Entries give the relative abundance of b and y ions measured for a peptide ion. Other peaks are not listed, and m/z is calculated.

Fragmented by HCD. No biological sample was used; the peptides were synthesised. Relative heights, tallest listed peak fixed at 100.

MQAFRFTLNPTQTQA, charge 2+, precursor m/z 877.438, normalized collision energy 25
    218.11(11) (y2)
    260.11(8) (b2)
    319.16(25) (y3)
    331.14(5) (b3)
    447.22(7) (y4)
    548.27(2) (y5)
    555.28(4) (b9++)
    603.81(3) (b10++)
    634.31(6) (b5)
    645.32(72) (y6)
    654.33(6) (b11++)
    718.36(9) (b12++)
    759.36(15) (y7)
    768.89(19) (b13++)
    781.38(4) (b6)
    832.91(10) (b14++)
    872.45(3) (y8)
    882.43(8) (b7)
    995.51(31) (b8)
    1109.56(100) (b9)
    1120.56(1) (y10)
    1206.61(3) (b10)
    1276.66(1) (y11)
    1307.66(16) (b11)
    1423.73(2) (y12)
    1435.72(24) (b12)
    1494.77(3) (y13)
    1536.76(7) (b13)

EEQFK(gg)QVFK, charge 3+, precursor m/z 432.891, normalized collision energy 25
    147.11(53) (y1)
    197.13(3) (y3++)
    259.09(6) (b2)
    261.16(7) (y4++)
    294.18(100) (y2)
    382.23(67) (y5++)
    387.15(9) (b3)
    388.68(2) (b5++)
    393.25(69) (y3)
    455.76(61) (y6++)
    519.79(4) (y7++)
    521.31(82) (y4)
    534.22(4) (b4)
    584.31(2) (y8++)
    763.45(5) (y5)
    904.42(1) (b6)
    910.51(1) (y6)

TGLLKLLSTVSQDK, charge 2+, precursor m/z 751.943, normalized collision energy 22
    147.11(38) (y1)
    262.14(31) (y2)
    272.16(68) (b3)
    385.24(57) (b4)
    390.20(16) (y3)
    477.23(57) (y4)
    513.34(35) (b5)
    559.82(23) (y10++)
    576.30(18) (y5)
    616.37(34) (y11++)
    626.42(69) (b6)
    672.91(20) (y12++)
    677.35(29) (y6)
    678.89(8) (b13++)
    701.42(8) (y13++)
    739.51(92) (b7)
    764.38(100) (y7)
    826.54(20) (b8)
    877.46(80) (y8)
    927.59(10) (b9)
    990.55(90) (y9)
    1026.66(22) (b10)
    1118.64(39) (y10)
    1241.75(10) (b12)
    1356.77(22) (b13)

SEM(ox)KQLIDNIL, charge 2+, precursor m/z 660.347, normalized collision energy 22
    132.10(3) (y1)
    217.08(3) (b2)
    245.19(9) (y2)
    359.23(3) (y3)
    364.12(2) (b3)
    474.26(9) (y4)
    481.24(4) (b8++)
    492.21(2) (b4)
    538.26(72) (b9++)
    552.31(2) (y9++)
    587.34(5) (y5)
    594.80(100) (b10++)
    620.27(4) (b5)
    700.42(2) (y6)
    733.35(13) (b6)
    846.44(27) (b7)
    956.58(2) (y8)
    961.47(9) (b8)
    1075.51(33) (b9)
    1103.61(3) (y9)
    1188.59(3) (b10)

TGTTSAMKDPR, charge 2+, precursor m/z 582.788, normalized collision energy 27
    175.12(2) (y1)
    272.17(100) (y2)
    519.24(1) (b6)
    717.37(1) (y6)
    778.38(1) (b8)
    804.40(2) (y7)
    893.40(72) (b9)
    905.45(2) (y8)

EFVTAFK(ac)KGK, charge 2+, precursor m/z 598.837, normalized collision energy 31
    147.11(5) (y1)
    204.13(11) (y2)
    277.12(66) (b2)
    325.21(1) (y5++)
    332.23(18) (y3)
    360.72(5) (y6++)
    376.19(8) (b3)
    411.25(23) (y7++)
    460.78(28) (y8++)
    477.23(2) (b4)
    502.33(17) (y4)
    534.32(8) (y9++)
    649.40(37) (y5)
    720.44(39) (y6)
    821.49(100) (y7)
    920.56(37) (y8)
    1050.56(1) (b9)
    1067.62(1) (y9)

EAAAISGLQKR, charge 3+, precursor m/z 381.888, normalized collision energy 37
    175.12(23) (y1)
    201.09(3) (b2)
    272.68(4) (y4++)
    301.19(11) (y5++)
    303.21(7) (y2)
    344.71(25) (y6++)
    401.25(5) (y7++)
    431.27(18) (y3)
    436.77(2) (y8++)
    544.36(8) (y4)
    601.38(29) (y5)
    688.41(100) (y6)
    801.49(9) (y7)
    872.53(2) (y8)

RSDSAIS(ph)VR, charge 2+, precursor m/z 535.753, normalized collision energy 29
    175.12(59) (y1)
    244.14(4) (b2)
    274.19(100) (y2)
    359.17(68) (b3)
    441.19(7) (y3)
    446.20(6) (b4)
    517.24(13) (b5)
    630.32(16) (b6)
    712.34(7) (y6)

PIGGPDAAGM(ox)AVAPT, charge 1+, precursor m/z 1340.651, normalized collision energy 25
    537.27(4) (b6)
    608.30(5) (b7)
    662.32(1) (y7)
    679.34(13) (b8)
    733.35(2) (y8)
    736.36(3) (b9)
    804.39(6) (y9)
    883.40(8) (b10)
    954.43(12) (b11)
    1016.47(4) (y11)
    1053.50(56) (b12)
    1073.49(3) (y12)
    1124.54(100) (b13)
    1130.51(10) (y13)
    1221.59(3) (b14)

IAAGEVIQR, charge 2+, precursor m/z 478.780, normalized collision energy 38
    175.12(24) (y1)
    185.13(45) (b2)
    256.17(2) (b3)
    303.18(9) (y2)
    416.26(15) (y3)
    515.33(31) (y4)
    541.30(2) (b6)
    644.37(9) (y5)
    701.39(47) (y6)
    772.43(100) (y7)
    843.47(69) (y8)

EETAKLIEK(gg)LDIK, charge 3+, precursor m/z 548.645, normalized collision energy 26
    147.11(24) (y1)
    259.09(16) (b2)
    260.20(100) (y2)
    360.14(1) (b3)
    365.73(11) (y5++)
    375.22(19) (y3)
    430.25(13) (y6++)
    486.79(9) (y7++)
    488.31(34) (y4)
    607.38(27) (y9++)
    635.36(1) (b10++)
    642.90(32) (y10++)
    672.36(3) (b6)
    692.87(10) (b11++)
    693.42(100) (y11++)
    730.45(25) (y5)
    749.41(5) (b12++)
    757.94(9) (y12++)
    785.44(6) (b7)
    859.49(36) (y6)
    914.48(3) (b8)
    972.57(5) (y7)
    1085.66(3) (y8)